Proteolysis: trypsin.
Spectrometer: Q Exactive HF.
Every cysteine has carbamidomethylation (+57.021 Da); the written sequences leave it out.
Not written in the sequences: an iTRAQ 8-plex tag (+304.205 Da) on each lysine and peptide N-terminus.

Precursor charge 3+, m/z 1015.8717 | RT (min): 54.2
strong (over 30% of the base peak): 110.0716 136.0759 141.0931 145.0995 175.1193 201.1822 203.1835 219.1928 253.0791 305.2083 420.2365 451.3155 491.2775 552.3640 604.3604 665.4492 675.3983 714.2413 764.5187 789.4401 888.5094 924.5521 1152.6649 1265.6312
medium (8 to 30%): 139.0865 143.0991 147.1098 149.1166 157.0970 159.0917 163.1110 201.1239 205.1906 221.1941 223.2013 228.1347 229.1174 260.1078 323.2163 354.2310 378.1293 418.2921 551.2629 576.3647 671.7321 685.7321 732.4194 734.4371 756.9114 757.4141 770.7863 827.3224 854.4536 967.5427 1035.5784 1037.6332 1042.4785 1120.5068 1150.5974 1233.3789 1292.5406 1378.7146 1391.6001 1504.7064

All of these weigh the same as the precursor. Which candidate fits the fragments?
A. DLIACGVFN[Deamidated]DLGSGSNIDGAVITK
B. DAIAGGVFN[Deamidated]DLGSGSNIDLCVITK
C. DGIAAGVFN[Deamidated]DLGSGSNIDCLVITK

Which one? B, DAIAGGVFN[Deamidated]DLGSGSNIDLCVITK.

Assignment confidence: secure, 99%
Peak identities:
157.10: int GV
201.12: int DL-CO
228.13: int NI
229.12: int DL
260.11: int CV
378.13: int FN[Deamidated]D
420.24: b1
451.32: y1
491.28: b2
552.36: y2
576.36: a3
604.36: b3
665.45: y3
675.40: b4
732.42: b5
764.52: y4
789.44: b6
888.51: b7
924.55: y5
1035.58: b8
1037.63: y6
1150.60: b9
1152.66: y7
1265.63: b10
1378.71: b11